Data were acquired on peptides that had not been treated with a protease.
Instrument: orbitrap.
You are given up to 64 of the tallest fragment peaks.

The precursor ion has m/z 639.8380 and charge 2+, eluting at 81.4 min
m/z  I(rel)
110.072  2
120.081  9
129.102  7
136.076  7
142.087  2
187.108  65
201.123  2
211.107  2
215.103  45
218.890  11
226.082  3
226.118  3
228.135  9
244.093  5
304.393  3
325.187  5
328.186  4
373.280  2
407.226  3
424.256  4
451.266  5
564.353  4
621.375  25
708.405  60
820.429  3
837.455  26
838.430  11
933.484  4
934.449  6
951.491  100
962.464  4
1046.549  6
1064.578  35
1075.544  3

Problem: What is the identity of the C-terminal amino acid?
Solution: L/I, that is, leucine or isoleucine.

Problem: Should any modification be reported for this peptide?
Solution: No modification to report.

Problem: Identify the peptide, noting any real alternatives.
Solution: DVINESGLYRL
Probability: 99%
Runners-up: -

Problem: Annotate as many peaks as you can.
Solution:
136.076: Y immonium
187.108: a2
215.103: b2
226.082: internal-NE-H2O
228.135: internal-IN
244.093: internal-NE
328.186: b3
451.266: y3
564.353: y4
621.375: y5
708.405: y6
820.429: y7-NH3
837.455: y7
933.484: y8-H2O
951.491: y8
1064.578: y9

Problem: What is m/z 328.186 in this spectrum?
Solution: That peak, m/z 328.186, is b3: the first 3 residues (DVI), charge 1+.

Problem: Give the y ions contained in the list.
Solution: y3, y4, y5, y6, y7, y8 and y9.